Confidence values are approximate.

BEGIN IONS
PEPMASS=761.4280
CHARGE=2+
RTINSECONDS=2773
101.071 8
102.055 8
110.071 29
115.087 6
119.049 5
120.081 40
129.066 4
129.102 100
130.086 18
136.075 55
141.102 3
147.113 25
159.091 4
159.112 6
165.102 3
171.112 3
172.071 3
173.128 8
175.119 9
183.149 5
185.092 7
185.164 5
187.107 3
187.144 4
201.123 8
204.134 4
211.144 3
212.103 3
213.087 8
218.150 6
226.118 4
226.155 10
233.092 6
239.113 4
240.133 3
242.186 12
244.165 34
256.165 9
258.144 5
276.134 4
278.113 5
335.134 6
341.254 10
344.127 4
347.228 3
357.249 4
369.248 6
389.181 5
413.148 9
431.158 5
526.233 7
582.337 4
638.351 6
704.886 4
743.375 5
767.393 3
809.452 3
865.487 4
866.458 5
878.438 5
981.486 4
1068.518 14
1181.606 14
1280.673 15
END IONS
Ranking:
- IKVLSDVESGFSLK	firm
Modified residues: none
Formula: C69H116N16O22
Precursor mass error: -2.3 ppm
Intensity explained: 44%
Bond coverage: 10 of 13
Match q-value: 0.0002
Measured neutral mass: 1520.841 Da
What each peak is:
y1: 147.11
y3: 347.23
y6: 638.35
y7: 767.39
y8: 866.46
y9: 981.49
y10: 1068.52
y11: 1181.61
y12: 1280.67
y13++: 704.89
b2: 242.19
b3: 341.25
y1-H2O: 129.10
y1-NH3: 130.09
immonium E: 102.06
immonium F: 120.08

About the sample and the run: The enzyme used for digestion was trypsin. Data acquired on Q Exactive HF-X.